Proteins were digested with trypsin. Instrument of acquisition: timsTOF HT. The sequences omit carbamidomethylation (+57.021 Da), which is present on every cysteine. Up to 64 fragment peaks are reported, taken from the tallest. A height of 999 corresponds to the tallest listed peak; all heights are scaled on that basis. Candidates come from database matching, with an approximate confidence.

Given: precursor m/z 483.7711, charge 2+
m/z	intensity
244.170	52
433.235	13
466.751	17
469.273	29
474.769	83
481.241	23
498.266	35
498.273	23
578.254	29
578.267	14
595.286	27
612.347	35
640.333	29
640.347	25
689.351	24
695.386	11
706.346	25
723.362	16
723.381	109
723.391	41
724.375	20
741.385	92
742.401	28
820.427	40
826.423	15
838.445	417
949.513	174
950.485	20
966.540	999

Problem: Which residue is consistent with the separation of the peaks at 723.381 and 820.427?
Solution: The spacing of 97.046 matches proline (P), whose residue mass is 97.053.

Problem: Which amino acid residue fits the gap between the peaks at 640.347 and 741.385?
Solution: The spacing of 101.038 matches threonine (T), whose residue mass is 101.048.

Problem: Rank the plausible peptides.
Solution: KPTGNPQPK
Probability: 99%
Competing matches: nothing close

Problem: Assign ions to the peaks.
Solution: y2 244.170, y4 469.273, parent-18^2+ 474.769, b5-17 481.241, b5 498.266, internal PTGNPQ 595.286, y6 640.347, a7 695.386, b7-17 706.346, b7 723.381, y7-17 724.375, y7 741.385, b8 820.427, y8 838.445, parent 966.540

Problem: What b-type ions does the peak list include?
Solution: b5, b7 and b8.